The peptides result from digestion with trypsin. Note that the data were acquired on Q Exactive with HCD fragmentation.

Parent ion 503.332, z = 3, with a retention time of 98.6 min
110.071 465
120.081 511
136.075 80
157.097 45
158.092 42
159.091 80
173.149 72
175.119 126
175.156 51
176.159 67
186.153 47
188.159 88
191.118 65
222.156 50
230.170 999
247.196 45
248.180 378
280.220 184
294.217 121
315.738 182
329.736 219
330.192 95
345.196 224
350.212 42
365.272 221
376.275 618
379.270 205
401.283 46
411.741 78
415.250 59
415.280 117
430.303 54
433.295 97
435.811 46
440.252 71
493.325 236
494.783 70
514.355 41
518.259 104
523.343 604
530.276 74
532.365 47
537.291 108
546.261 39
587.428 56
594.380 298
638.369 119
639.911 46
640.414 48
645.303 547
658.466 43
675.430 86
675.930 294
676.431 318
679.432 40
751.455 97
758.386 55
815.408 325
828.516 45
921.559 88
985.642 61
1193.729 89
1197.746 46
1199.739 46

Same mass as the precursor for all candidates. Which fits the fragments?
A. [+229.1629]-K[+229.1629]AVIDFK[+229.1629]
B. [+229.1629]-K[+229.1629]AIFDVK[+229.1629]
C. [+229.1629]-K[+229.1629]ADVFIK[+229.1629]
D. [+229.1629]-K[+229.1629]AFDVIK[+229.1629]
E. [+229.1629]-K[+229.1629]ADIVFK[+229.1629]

Selected: A, [+229.1629]-K[+229.1629]AVIDFK[+229.1629]. Matching b and y ions: 13 for A, 6 for B, 6 for C, 6 for D and 9 for E.

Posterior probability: 0.99
Marked peaks: imm F (120.08), cleaved tag (230.17), b1++ (294.22), b2++ (329.74), y1 (376.28), b3++ (379.27), b4++ (435.81), b5++ (493.33), y2 (523.34), b1 (587.43), y3 (638.37), b2 (658.47), y4 (751.46), y6 (921.56), b5 (985.64)